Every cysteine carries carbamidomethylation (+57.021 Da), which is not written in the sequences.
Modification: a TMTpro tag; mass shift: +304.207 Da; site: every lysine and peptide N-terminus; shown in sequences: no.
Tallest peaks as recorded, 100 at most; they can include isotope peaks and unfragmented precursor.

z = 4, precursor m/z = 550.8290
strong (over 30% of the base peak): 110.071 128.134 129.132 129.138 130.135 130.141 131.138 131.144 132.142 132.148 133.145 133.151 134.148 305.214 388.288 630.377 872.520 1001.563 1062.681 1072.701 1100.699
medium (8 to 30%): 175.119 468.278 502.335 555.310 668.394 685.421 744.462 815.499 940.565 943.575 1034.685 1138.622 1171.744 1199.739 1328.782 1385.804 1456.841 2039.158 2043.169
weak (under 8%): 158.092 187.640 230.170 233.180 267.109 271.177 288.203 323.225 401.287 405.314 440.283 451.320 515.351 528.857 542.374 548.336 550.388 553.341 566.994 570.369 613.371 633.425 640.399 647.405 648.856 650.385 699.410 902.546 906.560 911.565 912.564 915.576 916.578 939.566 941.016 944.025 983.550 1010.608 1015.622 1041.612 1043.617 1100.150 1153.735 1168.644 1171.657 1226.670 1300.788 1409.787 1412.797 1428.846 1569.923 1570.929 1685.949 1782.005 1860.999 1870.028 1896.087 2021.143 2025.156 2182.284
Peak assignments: 175.119 = y1 +R | 288.203 = y2 +L | 401.287 = y3 +L | 502.335 = y4 +T | 744.462 = y6 +LE | 815.499 = y7 +A | 872.520 = y8 +G | 1001.563 = y9 +E | 1138.622 = y10 +H | 1685.949 = y12 +DK | 515.351 = b2 +PL | 630.377 = b3 +D | 1062.681 = b4 +K | 1199.739 = b5 +H | 1328.782 = b6 +E | 1385.804 = b7 +G | 1456.841 = b8 +A | 1569.923 = b9 +L | 566.994 = b10^3+ +E | 158.092 = y1-17 | 271.177 = y2-17 | 613.371 = y5-18 | 983.550 = y9-18 | 1782.005 = b11-18 | 1896.087 = b12-17 | 1034.685 = a4 | 1171.744 = a5 | 1300.788 = a6 | 1428.846 = a8 | 267.109 = int. HE | 542.374 = int. KH-28 | 548.336 = int. DK | 570.369 = int. KH | 699.410 = int. KHE | 110.071 = Imm-H | 305.214 = cleaved tag | 128.134 = reporter ion | 129.132 = reporter ion | 129.138 = reporter ion | 130.135 = reporter ion | 130.141 = reporter ion | 131.138 = reporter ion | 131.144 = reporter ion | 132.142 = reporter ion | 132.148 = reporter ion | 133.145 = reporter ion | 133.151 = reporter ion | 134.148 = reporter ion | 1570.929 = b9 isotope
Rank 1: PLDKHEGALETLLR, probability 99%
Matched intensity: 74% | Bonds covered: 12 of 13 | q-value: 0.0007 | Protein match: Programmed cell death 6-interacting protein (Pdcd6ip, Q9QZA2) | Residues: 57-70 | Taxon: Rattus norvegicus | Residues the ladder does not order: P1-L2

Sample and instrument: The sample analysed here came from Rattus norvegicus. Sample conditions: material: hippocampus; time: aged (70 weeks old at start); tmt mix: ethanol gavage and water gavage rats; fraction: 7. The digesting enzyme was trypsin. The data come from Q Exactive HF.